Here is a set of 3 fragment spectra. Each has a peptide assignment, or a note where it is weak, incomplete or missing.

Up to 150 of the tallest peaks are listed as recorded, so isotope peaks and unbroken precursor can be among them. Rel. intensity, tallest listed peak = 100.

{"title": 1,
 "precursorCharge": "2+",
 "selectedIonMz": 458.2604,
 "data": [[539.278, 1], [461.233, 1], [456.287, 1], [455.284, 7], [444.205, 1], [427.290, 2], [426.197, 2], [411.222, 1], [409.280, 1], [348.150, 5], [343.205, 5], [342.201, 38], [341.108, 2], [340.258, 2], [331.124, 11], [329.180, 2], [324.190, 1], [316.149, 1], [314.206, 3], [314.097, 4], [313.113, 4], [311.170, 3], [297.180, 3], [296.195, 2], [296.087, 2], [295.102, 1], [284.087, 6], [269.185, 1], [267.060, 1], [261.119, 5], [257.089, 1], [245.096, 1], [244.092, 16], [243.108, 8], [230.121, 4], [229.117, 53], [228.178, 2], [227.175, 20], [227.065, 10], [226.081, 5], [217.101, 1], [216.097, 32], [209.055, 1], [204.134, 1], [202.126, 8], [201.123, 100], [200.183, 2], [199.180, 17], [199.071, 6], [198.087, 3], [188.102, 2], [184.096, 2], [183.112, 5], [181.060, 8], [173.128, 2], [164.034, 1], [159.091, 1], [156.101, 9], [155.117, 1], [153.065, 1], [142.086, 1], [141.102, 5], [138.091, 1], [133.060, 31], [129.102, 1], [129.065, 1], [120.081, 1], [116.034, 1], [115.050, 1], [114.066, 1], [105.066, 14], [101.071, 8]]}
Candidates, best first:
1. DILLISQN [99%]
Order not shown by the fragments: D1-I2
Annotated peaks: Q immonium 101.071 | y1-H2O 115.050 | y1-NH3 116.034 | y1 133.060 | int(SQ-CO) 188.102 | int(SQ-H2O) 198.087 | int(IL-CO) 199.180 | int(IL-CO) isotope 200.183 | a2 201.123 | a2 isotope 202.126 | int(SQ) 216.097 | int(SQ) isotope 217.101 | int(IL) 227.175 | int(IL) isotope 228.178 | b2 229.117 | b2 isotope 230.121 | y2-H2O 243.108 | y2-NH3 244.092 | y2-NH3 isotope 245.096 | y2 261.119 | int(ISQ-H2O) 311.170 | a3 314.206 | b3-H2O 324.190 | int(ISQ) 329.180 | y3-NH3 331.124 | int(ILL) 340.258 | b3 342.201 | b3 isotope 343.205 | y3 348.150 | a4 427.290 | y4-NH3 444.205 | b4 455.284 | b4 isotope 456.287 | y4 461.233

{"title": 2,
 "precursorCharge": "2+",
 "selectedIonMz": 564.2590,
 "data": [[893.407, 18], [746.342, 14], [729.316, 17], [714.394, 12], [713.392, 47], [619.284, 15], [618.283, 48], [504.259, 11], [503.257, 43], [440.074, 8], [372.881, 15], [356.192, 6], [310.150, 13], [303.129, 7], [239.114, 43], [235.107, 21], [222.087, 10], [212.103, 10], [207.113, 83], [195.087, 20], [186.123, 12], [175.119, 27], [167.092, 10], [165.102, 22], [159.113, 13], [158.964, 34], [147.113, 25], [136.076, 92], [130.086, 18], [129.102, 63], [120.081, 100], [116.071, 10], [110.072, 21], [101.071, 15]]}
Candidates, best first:
1. AYFQN[+0.9840]AQER [98%]
Species: Rattus norvegicus | Order not shown by the fragments: A1-Y2, A6-E8
Annotated peaks: Q immonium 101.071 | F immonium 120.081 | Y immonium 136.076 | y1 175.119 | a2 207.113 | b2 235.107 | y4 503.257 | y4 isotope 504.259 | y5 618.283 | y5 isotope 619.284 | y6-NH3 729.316 | y6 746.342 | y7 893.407

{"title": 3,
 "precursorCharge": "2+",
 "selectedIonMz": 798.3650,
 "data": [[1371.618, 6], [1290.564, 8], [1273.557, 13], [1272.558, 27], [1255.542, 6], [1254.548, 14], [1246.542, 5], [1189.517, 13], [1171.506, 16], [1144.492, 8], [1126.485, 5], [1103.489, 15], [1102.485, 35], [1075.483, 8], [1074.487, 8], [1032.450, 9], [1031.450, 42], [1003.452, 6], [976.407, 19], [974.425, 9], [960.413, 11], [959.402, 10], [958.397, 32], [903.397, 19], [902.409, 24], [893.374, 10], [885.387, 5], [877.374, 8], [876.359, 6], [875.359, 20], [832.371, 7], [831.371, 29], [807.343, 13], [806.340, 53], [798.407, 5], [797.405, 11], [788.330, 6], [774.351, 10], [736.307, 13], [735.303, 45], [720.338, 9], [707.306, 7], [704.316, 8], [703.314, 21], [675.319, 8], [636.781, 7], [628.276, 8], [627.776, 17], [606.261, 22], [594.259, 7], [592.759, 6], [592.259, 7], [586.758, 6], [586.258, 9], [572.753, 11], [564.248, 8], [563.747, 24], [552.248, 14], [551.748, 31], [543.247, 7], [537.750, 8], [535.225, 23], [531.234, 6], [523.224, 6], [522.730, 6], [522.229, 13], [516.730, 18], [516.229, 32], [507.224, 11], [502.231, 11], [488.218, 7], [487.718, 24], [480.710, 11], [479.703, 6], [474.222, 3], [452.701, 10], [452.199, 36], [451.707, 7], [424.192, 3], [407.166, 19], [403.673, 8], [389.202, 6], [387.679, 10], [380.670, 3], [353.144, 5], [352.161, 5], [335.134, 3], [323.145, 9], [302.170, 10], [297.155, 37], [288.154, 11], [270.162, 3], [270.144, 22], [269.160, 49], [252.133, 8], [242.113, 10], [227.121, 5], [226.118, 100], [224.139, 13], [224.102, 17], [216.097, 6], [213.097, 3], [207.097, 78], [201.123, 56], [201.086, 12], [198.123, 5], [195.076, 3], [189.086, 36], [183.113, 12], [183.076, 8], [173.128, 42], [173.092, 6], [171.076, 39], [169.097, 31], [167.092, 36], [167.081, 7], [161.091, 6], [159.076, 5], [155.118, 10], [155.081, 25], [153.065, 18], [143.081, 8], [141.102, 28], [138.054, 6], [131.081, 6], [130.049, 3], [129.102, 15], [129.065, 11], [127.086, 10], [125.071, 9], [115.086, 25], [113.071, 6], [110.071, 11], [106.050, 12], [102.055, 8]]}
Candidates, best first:
1. AGPAPDH[+57.0215]QAEASTVTS [60%]
2. AGPAPD[+57.0215]HQAEASTVTS [15%]
3. something else [25%]
Annotated peaks (first sequence): E immonium 102.055 | y1 106.050 | H immonium 110.071 | b2 129.065 | y2-H2O 189.086 | a3 198.123 | y2 207.097 | b3 226.118 | b3 isotope 227.121 | a4 269.160 | a4 isotope 270.162 | y3-H2O 288.154 | b4 297.155 | int(TVT) 302.170 | y4-H2O 389.202 | int(PDH[+57.0215]) 407.166 | b9++ 451.707 | b10-H2O++ 507.224 | b10++ 516.229 | b10++ isotope 516.730 | int(H[+57.0215]QAE) 523.224 | int(PDH[+57.0215]Q) 535.225 | b11++ 551.748 | b11++ isotope 552.248 | b12-H2O++ 586.258 | b12-H2O++ isotope 586.758 | int(PDH[+57.0215]QA) 606.261 | b13-H2O++ 636.781 | a7 675.319 | b7 703.314 | b7 isotope 704.316 | int(PDH[+57.0215]QAE) 735.303 | int(PDH[+57.0215]QAE) isotope 736.307 | b8 831.371 | b8 isotope 832.371 | b9-NH3 885.387 | b9 902.409 | a10 1003.452 | b10 1031.450 | b10 isotope 1032.450 | a11 1074.487 | a11 isotope 1075.483 | b11 1102.485 | b11 isotope 1103.489 | b12-H2O 1171.506 | b12 1189.517 | b13-H2O 1272.558 | b13-H2O isotope 1273.557 | b13 1290.564 | b14-H2O 1371.618

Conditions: Sampled organism(s): Rattus norvegicus. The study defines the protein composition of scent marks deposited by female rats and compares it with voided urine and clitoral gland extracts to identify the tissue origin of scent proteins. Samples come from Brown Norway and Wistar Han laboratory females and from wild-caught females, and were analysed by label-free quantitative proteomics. The peptides result from digestion with trypsin.